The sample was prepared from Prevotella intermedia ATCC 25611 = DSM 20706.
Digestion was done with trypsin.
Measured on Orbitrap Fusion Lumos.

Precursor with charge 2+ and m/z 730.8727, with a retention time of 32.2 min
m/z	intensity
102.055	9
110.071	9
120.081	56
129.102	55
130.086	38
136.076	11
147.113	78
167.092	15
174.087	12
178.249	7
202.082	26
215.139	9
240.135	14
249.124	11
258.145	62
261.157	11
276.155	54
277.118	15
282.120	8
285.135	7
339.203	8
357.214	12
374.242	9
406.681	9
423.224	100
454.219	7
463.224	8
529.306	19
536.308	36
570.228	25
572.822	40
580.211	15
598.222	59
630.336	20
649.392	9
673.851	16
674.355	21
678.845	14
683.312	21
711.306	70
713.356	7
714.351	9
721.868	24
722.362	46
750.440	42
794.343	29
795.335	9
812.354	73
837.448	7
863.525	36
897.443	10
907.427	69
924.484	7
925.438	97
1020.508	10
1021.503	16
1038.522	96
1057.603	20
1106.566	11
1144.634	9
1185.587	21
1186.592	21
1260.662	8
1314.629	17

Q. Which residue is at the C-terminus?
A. Lysine, written K.

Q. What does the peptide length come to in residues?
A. Residues: 12.

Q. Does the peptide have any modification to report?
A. Reportable modification: yes; carbamidomethylation on H5.

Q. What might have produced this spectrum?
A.
1. NSDSH[+57.0215]ITIIFEK	highly likely

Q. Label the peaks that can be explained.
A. Imm-E = 102.055 | Imm-H = 110.071 | Imm-F = 120.081 | y1-H2O = 129.102 | y1-NH3 = 130.086 | y1 = 147.113 | a2 = 174.087 | b2 = 202.082 | internal-IT = 215.139 | internal-FE-CO = 249.124 | y2-H2O = 258.145 | y2 = 276.155 | internal-FE = 277.118 | internal-SH[+57.0215] = 282.120 | internal-IIF = 374.242 | b7^2 = 406.681 | y3 = 423.224 | b8-H2O^2 = 454.219 | b8^2 = 463.224 | y8^2 = 529.306 | y4 = 536.308 | a5 = 570.228 | y9^2 = 572.822 | b5-H2O = 580.211 | b5 = 598.222 | y10^2 = 630.336 | y5 = 649.392 | y11^2 = 673.851 | y11^2+i = 674.355 | a6 = 683.312 | b6 = 711.306 | precursor-H2O^2 = 721.868 | precursor-NH3^2 = 722.362 | y6 = 750.440 | b7-H2O = 794.343 | b7-NH3 = 795.335 | b7 = 812.354 | y7 = 863.525 | a8 = 897.443 | b8-H2O = 907.427 | b8 = 925.438 | b9-H2O = 1020.508 | b9-NH3 = 1021.503 | b9 = 1038.522 | y8 = 1057.603 | y9 = 1144.634 | b10 = 1185.587 | b10+i = 1186.592 | b11 = 1314.629

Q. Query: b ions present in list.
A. b2, b5, b6, b7, b8, b9, b10 and b11.

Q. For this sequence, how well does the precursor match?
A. Calculated m/z 730.8726 implies an error of +0.1 ppm.